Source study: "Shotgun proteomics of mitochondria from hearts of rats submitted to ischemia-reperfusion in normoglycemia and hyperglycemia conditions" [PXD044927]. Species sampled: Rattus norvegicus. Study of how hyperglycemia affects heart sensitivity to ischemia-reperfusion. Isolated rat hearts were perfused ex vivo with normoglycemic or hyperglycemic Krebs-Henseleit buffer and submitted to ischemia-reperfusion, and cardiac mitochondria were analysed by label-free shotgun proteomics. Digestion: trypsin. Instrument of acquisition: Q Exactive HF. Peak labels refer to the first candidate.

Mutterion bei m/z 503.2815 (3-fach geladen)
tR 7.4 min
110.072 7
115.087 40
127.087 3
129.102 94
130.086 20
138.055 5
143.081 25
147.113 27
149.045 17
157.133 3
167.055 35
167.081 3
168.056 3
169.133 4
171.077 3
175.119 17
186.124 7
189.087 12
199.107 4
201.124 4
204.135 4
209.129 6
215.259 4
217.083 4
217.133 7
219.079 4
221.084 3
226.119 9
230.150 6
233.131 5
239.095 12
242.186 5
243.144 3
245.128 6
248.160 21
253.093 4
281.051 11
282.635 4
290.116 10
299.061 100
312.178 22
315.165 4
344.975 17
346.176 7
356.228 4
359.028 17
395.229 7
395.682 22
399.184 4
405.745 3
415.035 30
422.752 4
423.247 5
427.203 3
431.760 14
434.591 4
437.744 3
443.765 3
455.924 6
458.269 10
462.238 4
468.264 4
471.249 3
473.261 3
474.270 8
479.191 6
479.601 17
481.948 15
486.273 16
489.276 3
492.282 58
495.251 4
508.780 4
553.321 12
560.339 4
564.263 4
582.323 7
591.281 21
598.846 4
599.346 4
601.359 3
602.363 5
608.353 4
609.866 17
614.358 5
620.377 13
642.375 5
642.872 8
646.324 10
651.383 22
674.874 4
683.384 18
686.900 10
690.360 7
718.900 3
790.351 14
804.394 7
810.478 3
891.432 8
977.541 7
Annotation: 115.087 = a(2), 129.102 = y(1)-H2O, 130.086 = y(1)-NH3, 143.081 = b(2), 147.113 = y(1), 226.119 = b(3)-CH4SO, 230.150 = y(2)-H2O, 248.160 = y(2), 290.116 = b(3), 346.176 = int. PFT, 395.229 = y(3), 422.752 = y(7)-H2O++, 423.247 = y(7)-NH3++, 431.760 = y(7)++, 455.924 = y(11)+++, 474.270 = y(4)-H2O, 479.601 = y(12)+++, 481.948 = precursor-CH4SO+++, 489.276 = y(8)++, 492.282 = y(4), 508.780 = b(9)++, 553.321 = y(9)++, 582.323 = b(6)-CH4SO, 602.363 = y(5)-H2O, 609.866 = y(10)++, 620.377 = y(5), 646.324 = b(6), 651.383 = y(11)-CH4SO++, 674.874 = y(11)-NH3++, 683.384 = y(11)++, 686.900 = y(12)-CH4SO++, 718.900 = y(12)++, 977.541 = y(8)
Ranked matches:
#1 AAM[Oxidation]LKDNKKPFTK: 99%
PTMs: oxidation on M3; Calculated monoisotopic mass: 1506.8228 Da; Matched intensity: 47%; Species: Rattus norvegicus; Precursor neutral mass: 1506.823 Da